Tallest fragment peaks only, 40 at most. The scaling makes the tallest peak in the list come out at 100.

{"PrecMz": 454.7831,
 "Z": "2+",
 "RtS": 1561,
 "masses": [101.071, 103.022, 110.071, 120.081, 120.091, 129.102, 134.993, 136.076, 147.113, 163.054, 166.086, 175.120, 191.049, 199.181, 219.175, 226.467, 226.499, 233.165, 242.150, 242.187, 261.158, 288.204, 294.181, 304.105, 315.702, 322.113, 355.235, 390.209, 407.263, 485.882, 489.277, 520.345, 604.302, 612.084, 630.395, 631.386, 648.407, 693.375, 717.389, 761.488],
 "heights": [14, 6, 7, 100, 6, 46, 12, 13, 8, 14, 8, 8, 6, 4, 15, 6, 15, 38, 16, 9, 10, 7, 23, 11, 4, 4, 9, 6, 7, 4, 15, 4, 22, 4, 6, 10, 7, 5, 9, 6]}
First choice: FLQLLKF (confidence 99%)
Modifications: none; Calculated monoisotopic mass: 907.5531 Da; Bonds covered: 6 of 6; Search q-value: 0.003; Protein match: Protein DIA2 (DIA2, Q08496); Residues: 499-505; Peptide ends: one end was not made by the enzyme; Order not shown by the fragments: none
Peak identities:
* 166.086 = y(1)
* 294.181 = y(2)
* 407.263 = y(3)
* 520.345 = y(4)
* 648.407 = y(5)
* 761.488 = y(6)
* 261.158 = b(2)
* 631.386 = y(5)-NH3
* 233.165 = a(2)
* 242.150 = int. LQ
* 242.187 = int. LK
* 355.235 = int. LQL
* 101.071 = immonium Q
* 120.081 = immonium F

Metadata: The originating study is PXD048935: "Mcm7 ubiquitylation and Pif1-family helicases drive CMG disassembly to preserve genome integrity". The sample derives from Saccharomyces cerevisiae. The sample: strain: W303 background; material: cell extract immunoprecipitate; time: mid S-phase; extract: IgG immunoprecipitation, gel lane cut into 40 slices. Proteolysis: trypsin. The peptides were measured on Orbitrap Exploris 480.